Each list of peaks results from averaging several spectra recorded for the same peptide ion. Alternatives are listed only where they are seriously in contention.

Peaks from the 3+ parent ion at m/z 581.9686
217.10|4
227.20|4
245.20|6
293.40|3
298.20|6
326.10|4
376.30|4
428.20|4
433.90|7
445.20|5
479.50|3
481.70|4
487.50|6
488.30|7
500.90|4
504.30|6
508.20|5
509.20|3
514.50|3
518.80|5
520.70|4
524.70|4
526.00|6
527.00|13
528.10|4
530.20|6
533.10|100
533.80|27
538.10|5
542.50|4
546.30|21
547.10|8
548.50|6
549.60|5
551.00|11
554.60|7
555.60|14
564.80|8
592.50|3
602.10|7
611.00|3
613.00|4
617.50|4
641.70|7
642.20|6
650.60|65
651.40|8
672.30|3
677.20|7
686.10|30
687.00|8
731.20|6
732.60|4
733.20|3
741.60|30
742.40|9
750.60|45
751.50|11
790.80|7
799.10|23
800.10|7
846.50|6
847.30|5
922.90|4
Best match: FPEAPLDKDNLQTQK [99%]
Mods: none; Calculated monoisotopic mass: 1742.8839 Da; Cleavages seen: 8 of 14; Protein: Tripeptidyl-peptidase 2 homolog (tpp2, Q9UT05); Position in protein: 164-178; Stretches of unproven order: P5-K8, D9-N10, T13-K15
Peak annotations:
a2 217.10
b2 245.20
y3 376.30
b4 445.20
y4 504.30
y14^3 533.10
y5 617.50
y11^2 650.60
y12^2 686.10
y13-H2O^2 741.60
y13^2 750.60
y14^2 799.10
y7 846.50

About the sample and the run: The sample comes from Schizosaccharomyces pombe. Precursor fragmentation: CID. Fragment tolerance: 0.5 m/z.